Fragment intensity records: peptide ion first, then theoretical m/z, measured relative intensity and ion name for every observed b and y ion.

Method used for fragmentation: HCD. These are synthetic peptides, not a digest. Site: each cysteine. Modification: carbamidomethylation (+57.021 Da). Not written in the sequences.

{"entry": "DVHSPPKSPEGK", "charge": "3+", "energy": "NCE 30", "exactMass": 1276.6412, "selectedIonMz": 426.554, "mzs": [147.1128, 204.1343, 215.1026, 215.6185, 259.1345, 268.6268, 333.1768, 352.1616, 381.2007, 420.2347, 424.7167, 430.2296, 439.1936, 463.7507, 517.2617, 532.2802, 536.2463, 537.7643, 633.2991, 645.3566, 742.4094, 761.3940, 839.4622, 926.4942], "intensities": [20, 76, 10, 31, 18, 13, 12, 42, 8, 42, 18, 100, 44, 33, 98, 47, 31, 14, 12, 17, 23, 8, 38, 8], "annotation": ["y1", "y2", "b2", "y4^2", "y5^2", "b5^2", "y3", "b3", "b7^2", "y8^2", "b8^2", "y4", "b4", "y9^2", "y5", "y10^2", "b5", "b10^2", "b6", "y6", "y7", "b7", "y8", "y9"]}

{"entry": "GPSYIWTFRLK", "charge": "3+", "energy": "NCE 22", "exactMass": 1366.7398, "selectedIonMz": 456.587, "mzs": [147.1128, 155.0815, 242.1135, 260.1969, 282.1868, 332.7107, 405.1768, 416.2980, 425.7503, 482.2924, 518.2609, 563.3664, 563.8240, 607.3400, 611.3244, 655.8664, 664.4141, 704.3402, 850.4934, 963.5775], "intensities": [1, 18, 4, 1, 1, 2, 1, 1, 8, 15, 2, 5, 16, 100, 1, 2, 9, 1, 6, 1], "annotation": ["y1", "b2", "b3", "y2", "y4^2", "y5^2", "b4", "y3", "y6^2", "y7^2", "b5", "y4", "y8^2", "y9^2", "b10^2", "y10^2", "y5", "b6", "y6", "y7"]}

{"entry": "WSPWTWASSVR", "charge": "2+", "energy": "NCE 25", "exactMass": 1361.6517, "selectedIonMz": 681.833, "mzs": [175.1190, 274.1186, 274.1874, 361.2194, 371.1714, 448.2514, 496.7511, 519.2885, 545.2775, 557.2507, 588.7935, 658.2984, 705.3679, 806.4155, 844.3777, 915.4148, 992.4948, 1002.4468, 1089.5476, 1176.5796], "intensities": [1, 8, 1, 1, 1, 4, 1, 7, 100, 1, 6, 1, 9, 14, 1, 1, 5, 1, 18, 2], "annotation": ["y1", "b2", "y2", "y3", "b3", "y4", "y8^2", "y5", "y9^2", "b4", "y10^2", "b5", "y6", "y7", "b6", "b7", "y8", "b8", "y9", "y10"]}

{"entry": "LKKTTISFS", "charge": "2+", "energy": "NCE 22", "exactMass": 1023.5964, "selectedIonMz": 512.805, "mzs": [106.0499, 242.1863, 253.1183, 340.1503, 343.2340, 370.2813, 386.7500, 453.2344, 456.2635, 460.2842, 471.3289, 554.2820, 572.3766, 655.3297, 685.4607, 772.4927, 783.4247, 911.5197, 919.5612], "intensities": [6, 17, 26, 12, 1, 4, 4, 2, 14, 100, 4, 2, 3, 2, 17, 15, 24, 3, 5], "annotation": ["y1", "b2", "y2", "y3", "b6^2", "b3", "b7^2", "y4", "y8^2", "b8^2", "b4", "y5", "b5", "y6", "b6", "b7", "y7", "y8", "b8"]}

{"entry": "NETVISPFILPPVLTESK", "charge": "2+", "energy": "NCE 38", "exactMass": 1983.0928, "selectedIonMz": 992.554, "mzs": [147.1128, 234.1448, 244.0928, 345.1405, 363.1874, 444.2089, 464.2351, 557.2930, 577.3192, 644.3250, 676.3876, 773.4404, 870.4931, 983.5771, 1001.5302, 1096.6613, 1114.6143, 1243.7296, 1340.7825, 1427.8145], "intensities": [2, 5, 33, 19, 1, 7, 7, 2, 10, 1, 2, 8, 100, 10, 2, 2, 2, 1, 5, 2], "annotation": ["y1", "y2", "b2", "b3", "y3", "b4", "y4", "b5", "y5", "b6", "y6", "y7", "y8", "y9", "b9", "y10", "b10", "y11", "y12", "y13"]}

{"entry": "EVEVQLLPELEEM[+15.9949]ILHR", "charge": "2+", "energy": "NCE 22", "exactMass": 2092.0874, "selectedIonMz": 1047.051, "mzs": [175.1190, 229.1183, 312.1779, 358.1609, 425.2619, 457.2293, 538.3460, 585.2878, 641.8267, 685.3814, 698.3687, 698.3719, 754.9107, 811.4560, 814.4240, 818.9400, 868.4742, 908.5088, 932.9955, 943.4666, 982.5297, 1056.5507, 1150.6354, 1185.5933, 1279.6780, 1282.6460, 1395.7301, 1408.7206, 1508.8141, 1636.8727, 1668.8401, 1781.9241, 1918.9830], "intensities": [9, 3, 9, 9, 5, 8, 1, 10, 2, 2, 41, 41, 2, 58, 3, 7, 8, 1, 6, 4, 2, 3, 1, 2, 1, 100, 16, 1, 6, 3, 1, 1, 1], "annotation": ["y1", "b2", "y2", "b3", "y3", "b4", "y4", "b5", "y10^2", "y5", "y11^2", "b6", "y12^2", "b7", "y6", "y13^2", "y14^2", "b8", "y15^2", "y7", "y16^2", "y8", "b10", "y9", "b11", "y10", "y11", "b12", "y12", "y13", "b14", "b15", "b16"]}